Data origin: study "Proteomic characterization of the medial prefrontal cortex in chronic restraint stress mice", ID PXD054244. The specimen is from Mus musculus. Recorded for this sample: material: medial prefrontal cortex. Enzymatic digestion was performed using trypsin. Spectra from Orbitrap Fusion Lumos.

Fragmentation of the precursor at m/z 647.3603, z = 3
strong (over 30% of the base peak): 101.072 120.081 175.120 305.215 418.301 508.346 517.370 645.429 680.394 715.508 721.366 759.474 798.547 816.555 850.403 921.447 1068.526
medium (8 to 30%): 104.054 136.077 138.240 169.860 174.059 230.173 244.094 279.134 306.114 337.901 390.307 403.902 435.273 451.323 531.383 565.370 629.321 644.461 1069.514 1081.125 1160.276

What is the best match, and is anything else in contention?
(+304.21)-LVQNLFAEGNDLFR (prob. 0.99)

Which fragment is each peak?
418.301 b1, 517.370 b2, 759.474 b4, 120.081 imm F, 645.429 b3, 721.366 y6, 1068.526 y9, 921.447 y8, 175.120 y1, 101.072 imm Q, 305.215 cleaved tag, 850.403 y7, 435.273 y3, 390.307 a1

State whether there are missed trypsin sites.
No, none.

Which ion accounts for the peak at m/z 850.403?
At m/z 850.403: y7, corresponding to the last 7 residues (EGNDLFR), charge 1+.

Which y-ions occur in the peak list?
y1, y3, y6, y7, y8 and y9.